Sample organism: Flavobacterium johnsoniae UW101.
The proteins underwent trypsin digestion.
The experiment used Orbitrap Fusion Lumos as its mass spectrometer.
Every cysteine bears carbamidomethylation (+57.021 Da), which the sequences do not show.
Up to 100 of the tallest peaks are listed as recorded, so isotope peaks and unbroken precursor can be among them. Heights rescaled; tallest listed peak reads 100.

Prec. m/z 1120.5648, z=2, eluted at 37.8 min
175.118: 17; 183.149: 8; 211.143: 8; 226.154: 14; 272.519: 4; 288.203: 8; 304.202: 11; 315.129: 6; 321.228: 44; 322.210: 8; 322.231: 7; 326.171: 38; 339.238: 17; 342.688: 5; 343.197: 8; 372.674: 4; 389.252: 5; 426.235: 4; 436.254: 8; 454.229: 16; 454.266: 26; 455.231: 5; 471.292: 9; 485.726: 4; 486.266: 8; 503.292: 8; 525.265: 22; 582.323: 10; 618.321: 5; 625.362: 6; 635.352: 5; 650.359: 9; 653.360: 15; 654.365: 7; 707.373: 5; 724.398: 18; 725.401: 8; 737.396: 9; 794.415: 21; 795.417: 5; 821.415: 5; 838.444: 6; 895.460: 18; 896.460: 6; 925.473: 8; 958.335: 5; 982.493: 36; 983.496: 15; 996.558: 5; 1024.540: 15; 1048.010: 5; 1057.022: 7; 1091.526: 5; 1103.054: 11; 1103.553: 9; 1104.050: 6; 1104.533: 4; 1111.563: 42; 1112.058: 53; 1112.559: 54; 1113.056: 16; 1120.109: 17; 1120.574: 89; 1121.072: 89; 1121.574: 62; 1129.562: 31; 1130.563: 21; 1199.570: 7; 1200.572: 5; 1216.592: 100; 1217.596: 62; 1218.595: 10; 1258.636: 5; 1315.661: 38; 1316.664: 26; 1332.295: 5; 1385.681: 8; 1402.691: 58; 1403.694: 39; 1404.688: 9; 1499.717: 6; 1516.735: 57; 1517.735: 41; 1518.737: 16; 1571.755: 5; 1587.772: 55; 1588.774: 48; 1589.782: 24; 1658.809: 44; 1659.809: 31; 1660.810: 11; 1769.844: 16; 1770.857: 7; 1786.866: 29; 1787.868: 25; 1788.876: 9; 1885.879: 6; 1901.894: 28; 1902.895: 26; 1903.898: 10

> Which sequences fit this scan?
KPLDQAANSVSFSTGSFNTLR
ID confidence: 99%

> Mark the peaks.
1216.592 -> y11, 1217.596 -> y11 isotope, 1402.691 -> y13, 1516.735 -> y14, 1587.772 -> y15, 1112.559 -> b11 isotope, 1588.774 -> y15 isotope, 321.228 -> b3-H2O, 1658.809 -> y16, 1111.563 -> b11, 1517.735 -> y14 isotope, 1403.694 -> y13 isotope, 1315.661 -> y12, 326.171 -> internal PLD, 982.493 -> y9, 1659.809 -> y16 isotope, 1129.562 -> y10, 1786.866 -> y17, 1901.894 -> y18, 454.266 -> b4, 1316.664 -> y12 isotope, 1902.895 -> y18 isotope, 1787.868 -> y17 isotope, 1589.782 -> y15 2nd isotope, 525.265 -> internal PLDQA, 1130.563 -> y10 isotope, 794.415 -> y7, 724.398 -> b7, 895.460 -> y8, 339.238 -> b3, 175.118 -> y1, 1769.844 -> y17-NH3, 454.229 -> internal PLDQ, 1518.737 -> y14 2nd isotope, 653.360 -> b6, 983.496 -> y9 isotope, 1024.540 -> b10, 226.154 -> b2, 1660.810 -> y16 2nd isotope, 1218.595 -> y11 2nd isotope, 582.323 -> b5, 1903.898 -> y18 2nd isotope, 1404.688 -> y13 2nd isotope, 650.359 -> y5, 1788.876 -> y17 2nd isotope, 737.396 -> y6, 436.254 -> b4-H2O, 288.203 -> y2, 925.473 -> b9, 503.292 -> y4, 486.266 -> y4-NH3, 211.143 -> internal PL, 183.149 -> internal PL-CO, 322.210 -> b3-NH3, 725.401 -> b7 isotope, 654.365 -> b6 isotope, 1770.857 -> y17-NH3 isotope, 322.231 -> b3-H2O isotope, 1199.570 -> y11-NH3, 838.444 -> b8, 625.362 -> a6, 1499.717 -> y14-NH3, 896.460 -> y8 isotope, 315.129 -> internal DQA, 1258.636 -> b12, 1200.572 -> y11-NH3 isotope, 389.252 -> y3, 821.415 -> b8-NH3, 795.417 -> y7 isotope, 707.373 -> b7-NH3, 455.231 -> internal PLDQ isotope, 1048.010 -> y20-NH3 2+, 635.352 -> b6-H2O

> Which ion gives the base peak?
m/z 1216.592 is labelled y11, which refers to the last 11 residues (SFSTGSFNTLR), charge 1+.

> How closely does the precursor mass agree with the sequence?
Calculated m/z 1120.5689 implies an error of -3.7 ppm.

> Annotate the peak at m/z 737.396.
Identity of m/z 737.396: y6 - the last 6 residues (SFNTLR), charge 1+.